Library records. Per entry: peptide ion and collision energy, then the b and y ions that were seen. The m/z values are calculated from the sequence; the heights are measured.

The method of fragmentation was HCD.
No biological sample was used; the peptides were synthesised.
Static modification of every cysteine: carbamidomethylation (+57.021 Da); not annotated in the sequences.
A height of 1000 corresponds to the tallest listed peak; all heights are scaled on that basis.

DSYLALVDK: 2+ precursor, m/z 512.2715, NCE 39
147.113,320 y1
203.066,180 b2
262.140,1000 y2
361.208,620 y3
366.130,80 b3
474.292,340 y4
479.214,20 b4
545.329,720 y5
658.413,460 y6
821.477,110 y7

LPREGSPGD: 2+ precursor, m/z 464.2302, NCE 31
134.045,160 y1
191.066,40 y2
211.144,40 b2
288.119,730 y3
407.688,120 y8^2
553.309,80 b5
640.341,1000 b6
717.316,100 y7
794.416,160 b8
814.369,510 y8

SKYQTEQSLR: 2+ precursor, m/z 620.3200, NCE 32
175.119,60 y1
216.134,380 b2
288.203,20 y2
375.235,50 y3
379.198,160 b3
503.294,100 y4
507.256,30 b4
512.757,20 y8^2
576.804,130 y9^2
632.336,130 y5
733.384,420 y6
861.442,470 y7
1024.506,1000 y8